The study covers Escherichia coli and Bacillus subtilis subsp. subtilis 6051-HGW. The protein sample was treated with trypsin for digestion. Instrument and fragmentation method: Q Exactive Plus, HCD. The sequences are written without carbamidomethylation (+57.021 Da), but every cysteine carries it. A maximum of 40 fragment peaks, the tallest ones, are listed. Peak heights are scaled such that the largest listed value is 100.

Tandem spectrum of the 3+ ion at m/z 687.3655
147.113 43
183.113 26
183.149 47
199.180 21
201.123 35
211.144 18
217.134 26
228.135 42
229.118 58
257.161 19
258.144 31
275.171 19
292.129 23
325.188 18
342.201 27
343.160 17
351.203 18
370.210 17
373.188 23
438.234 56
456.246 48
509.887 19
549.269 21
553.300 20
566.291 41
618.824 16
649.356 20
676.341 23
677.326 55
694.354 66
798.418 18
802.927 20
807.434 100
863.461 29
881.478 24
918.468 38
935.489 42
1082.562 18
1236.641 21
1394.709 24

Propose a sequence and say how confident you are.
LDLNPIGTGPFQLQQYQK (99%)

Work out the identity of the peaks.
- 807.434: y6
- 694.354: y5
- 229.118: b2
- 438.234: y3
- 677.326: y5-NH3
- 456.246: b4
- 183.149: internal PI-CO
- 147.113: y1
- 228.135: internal LN
- 935.489: y7
- 566.291: y4
- 918.468: y7-NH3
- 201.123: a2
- 258.144: y2-NH3
- 863.461: b9-H2O
- 342.201: b3
- 1394.709: y12
- 881.478: b9
- 292.129: internal QY
- 373.188: internal PFQ
- 1236.641: y10
- 549.269: y4-NH3
- 553.300: b5
- 649.356: b6-NH3
- 802.927: y14++
- 275.171: y2
- 257.161: y2-H2O
- 1082.562: y8
- 211.144: internal PI
- 325.188: internal LNP
- 343.160: internal DLN
- 370.210: internal QLQ
- 618.824: y10++

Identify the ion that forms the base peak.
You are looking at y6 at m/z 807.434, which corresponds to the last 6 residues (LQQYQK), charge 1+.

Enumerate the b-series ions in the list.
b2, b3, b4, b5 and b9.

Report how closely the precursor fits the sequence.
The error is +0.4 ppm, given a calculated m/z of 687.3652.

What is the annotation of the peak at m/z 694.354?
Peak m/z 694.354 -> y5: the last 5 residues (QQYQK), charge 1+.